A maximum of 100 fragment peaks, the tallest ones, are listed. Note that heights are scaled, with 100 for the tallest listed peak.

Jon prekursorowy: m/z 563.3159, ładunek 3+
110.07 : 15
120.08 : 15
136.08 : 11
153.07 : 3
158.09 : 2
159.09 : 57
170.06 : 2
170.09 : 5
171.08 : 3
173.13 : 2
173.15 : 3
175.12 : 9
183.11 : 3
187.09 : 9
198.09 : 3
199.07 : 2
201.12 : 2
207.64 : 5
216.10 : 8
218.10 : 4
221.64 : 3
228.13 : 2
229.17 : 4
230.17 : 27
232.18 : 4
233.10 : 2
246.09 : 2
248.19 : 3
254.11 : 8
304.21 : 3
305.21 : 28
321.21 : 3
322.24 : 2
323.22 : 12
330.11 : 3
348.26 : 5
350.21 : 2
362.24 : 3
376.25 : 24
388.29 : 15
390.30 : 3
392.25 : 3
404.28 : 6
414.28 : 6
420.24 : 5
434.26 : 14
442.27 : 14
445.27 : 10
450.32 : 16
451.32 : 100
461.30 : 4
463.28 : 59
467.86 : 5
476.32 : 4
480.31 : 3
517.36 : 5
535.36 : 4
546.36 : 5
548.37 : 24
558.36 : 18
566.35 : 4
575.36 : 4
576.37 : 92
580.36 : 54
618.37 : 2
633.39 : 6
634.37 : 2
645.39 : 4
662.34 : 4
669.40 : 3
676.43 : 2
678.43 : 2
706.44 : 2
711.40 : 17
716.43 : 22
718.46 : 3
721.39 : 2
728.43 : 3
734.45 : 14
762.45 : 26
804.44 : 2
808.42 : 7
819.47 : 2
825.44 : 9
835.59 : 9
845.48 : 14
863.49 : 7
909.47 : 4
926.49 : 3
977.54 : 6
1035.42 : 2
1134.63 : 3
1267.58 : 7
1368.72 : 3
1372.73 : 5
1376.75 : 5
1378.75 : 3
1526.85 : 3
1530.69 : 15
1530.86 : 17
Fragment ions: 451.32 [y1+], 580.36 [y2+], 711.40 [y3+], 825.44 [y4+], 926.49 [y5+], 376.25 [b1+], 463.28 [b2+], 576.37 [b3+], 762.45 [b4+], 863.49 [b5+], 977.54 [b6+], 808.42 [y4-NH3+], 909.47 [y5-NH3+], 445.27 [b2-H2O+], 558.36 [b3-H2O+], 845.48 [b5-H2O+], 348.26 [a1+], 548.37 [a3+], 734.45 [a4+], 173.13 [SL-CO internal], 183.11 [SL-H2O internal], 198.09 [TN-H2O internal], 201.12 [SL internal], 216.10 [TN internal], 218.10 [NM-CO internal], 246.09 [NM internal], 159.09 [immonium W], 305.21 [whole tag]
Suggested sequence: [TMTpro]-ASLWTNMEK[TMTpro]
ID confidence: confident
Modifications: a TMTpro tag on the N-terminus and a TMTpro tag on K9
Molecular formula: C63[13C]14H124N14[15N]4O21S
Calculated mass: 1686.9260 Da
Precursor mass error: -0.1 ppm
Explained intensity: 59%
Protein match: Conserved oligomeric Golgi complex subunit 5 (Cog5, Q8C0L8)
Location: 297-305
Species: Mus musculus

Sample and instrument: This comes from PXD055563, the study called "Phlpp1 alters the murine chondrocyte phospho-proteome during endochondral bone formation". The sample originates from Mus musculus. Sample conditions: material: chondrocytes; extract: total protein (unenriched); fraction: 03. Digestion protease: trypsin. Spectrometer: Orbitrap Fusion Lumos.